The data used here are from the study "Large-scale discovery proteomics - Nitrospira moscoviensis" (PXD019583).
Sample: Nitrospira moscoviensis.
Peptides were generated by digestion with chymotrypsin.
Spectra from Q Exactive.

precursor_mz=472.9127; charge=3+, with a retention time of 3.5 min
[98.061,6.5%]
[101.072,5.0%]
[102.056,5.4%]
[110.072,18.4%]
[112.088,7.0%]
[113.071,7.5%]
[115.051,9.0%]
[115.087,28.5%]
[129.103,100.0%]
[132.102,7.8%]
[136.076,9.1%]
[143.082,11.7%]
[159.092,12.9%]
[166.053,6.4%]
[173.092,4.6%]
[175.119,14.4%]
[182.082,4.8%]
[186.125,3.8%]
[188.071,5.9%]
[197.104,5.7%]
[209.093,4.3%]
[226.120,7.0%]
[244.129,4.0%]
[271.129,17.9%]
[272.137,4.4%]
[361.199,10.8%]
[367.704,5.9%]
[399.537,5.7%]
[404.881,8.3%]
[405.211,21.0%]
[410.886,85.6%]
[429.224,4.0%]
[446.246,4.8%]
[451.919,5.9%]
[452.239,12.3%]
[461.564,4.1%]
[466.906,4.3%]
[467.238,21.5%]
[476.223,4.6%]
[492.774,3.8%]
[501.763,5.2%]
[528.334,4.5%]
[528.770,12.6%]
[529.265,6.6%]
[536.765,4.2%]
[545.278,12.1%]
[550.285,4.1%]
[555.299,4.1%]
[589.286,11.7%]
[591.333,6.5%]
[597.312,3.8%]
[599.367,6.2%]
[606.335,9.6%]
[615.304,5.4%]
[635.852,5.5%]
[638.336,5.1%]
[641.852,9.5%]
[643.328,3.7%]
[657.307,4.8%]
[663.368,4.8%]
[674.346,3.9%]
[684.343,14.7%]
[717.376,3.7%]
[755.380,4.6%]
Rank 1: GGGRSGAGGKRDRW
Conf.: 99%
Alternative assignments: n/a
PTMs: none; Elemental formula: C57H93N25O18; Monoisotopic mass: 1415.7130 Da; Mass error: +2.3 ppm; Bond coverage: 7 of 13; Protein match: Putative RNA-binding protein RbpF (rbpF, A0A0K2GHG7); Measured neutral mass: 1415.716 Da; Order not fixed by the main ion series: G3-R4, G6-A7, K10-R11, R13-W14
Assigned peaks: 361.199 = y2; 476.223 = y3; 501.763 = y9++; 545.278 = y10++; 115.051 = b2; 272.137 = b7++; 657.307 = b9; 528.770 = b12++; 615.304 = y4-NH3; 429.224 = y7-NH3++; 536.765 = y10-NH3++; 643.328 = y12-NH3++; 466.906 = precursor-H2O+++; 467.238 = precursor-NH3+++; 112.088 = imm. R-NH3; 159.092 = imm. W